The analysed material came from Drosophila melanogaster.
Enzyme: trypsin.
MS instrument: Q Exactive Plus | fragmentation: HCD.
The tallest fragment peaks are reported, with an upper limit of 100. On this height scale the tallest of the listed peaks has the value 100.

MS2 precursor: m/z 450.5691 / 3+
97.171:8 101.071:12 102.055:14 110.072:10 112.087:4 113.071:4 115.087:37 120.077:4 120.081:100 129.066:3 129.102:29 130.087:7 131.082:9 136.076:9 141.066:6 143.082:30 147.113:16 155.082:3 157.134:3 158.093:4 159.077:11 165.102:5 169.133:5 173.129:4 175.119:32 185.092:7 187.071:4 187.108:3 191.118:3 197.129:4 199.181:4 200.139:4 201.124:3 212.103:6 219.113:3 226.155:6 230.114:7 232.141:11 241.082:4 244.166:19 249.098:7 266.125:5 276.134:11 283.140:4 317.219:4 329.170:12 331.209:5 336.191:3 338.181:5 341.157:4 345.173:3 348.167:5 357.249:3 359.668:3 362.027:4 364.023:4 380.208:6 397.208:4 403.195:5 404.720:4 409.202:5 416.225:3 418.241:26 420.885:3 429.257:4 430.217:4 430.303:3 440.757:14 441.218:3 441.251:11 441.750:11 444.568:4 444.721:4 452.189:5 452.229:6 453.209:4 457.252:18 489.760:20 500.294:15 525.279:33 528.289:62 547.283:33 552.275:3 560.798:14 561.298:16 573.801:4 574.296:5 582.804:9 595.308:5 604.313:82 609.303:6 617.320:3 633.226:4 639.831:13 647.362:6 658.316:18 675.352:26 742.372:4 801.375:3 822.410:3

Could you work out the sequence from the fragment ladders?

The 3+ precursor at m/z 450.5691 corresponds to a neutral mass of 1348.685 Da.

Start at 19.018 (water plus a proton) and follow the y series from the C-terminus:
y1 175.119: +156.101 = R
y2 232.141: +57.022 = G
y3 331.209: +99.068 = V
y4 418.241: +87.032 = S
y5 547.283: +129.042 = E
y7 822.410: +275.127 = perhaps F + Q, or K + M(+15.99) (order unknown)
From the end of the y ladder to the whole peptide (MH+): 527.28 = a gap that this step does not resolve

b-ion series, N-terminus onward, starting at 1.007 (a proton):
b? 457.252: +456.245 = a gap that this step does not resolve
b? 528.289: +71.037 = A
b? 675.352: +147.063 = F

Between the cleavages of b 675.352 and y 547.283, by the precursor mass: 128.07 = Q

Result: [456.245 Da]AFQESVGR, incomplete where a mass is shown.

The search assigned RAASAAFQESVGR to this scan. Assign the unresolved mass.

456.245 Da is RAASA, whose residues add up to 456.244.
Peptide mass: 1348.685 Da (calculated).

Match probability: 0.99
What each peak is: imm Q = 101.071, imm E = 102.055, imm R-NH3 = 112.087, imm F = 120.081, y1-NH3 = 158.093, y1 = 175.119, internal-AAS-H2O = 212.103, internal-AAS = 230.114, y2 = 232.141, y6-H2O++ = 329.170, y3 = 331.209, b7++ = 338.181, y7-NH3++ = 403.195, y4 = 418.241, a5 = 429.257, prec-H2O+++ = 444.568, b5 = 457.252, a6 = 500.294, b6 = 528.289, y5 = 547.283, a7 = 647.362, y6-NH3 = 658.316, b7 = 675.352, y7 = 822.410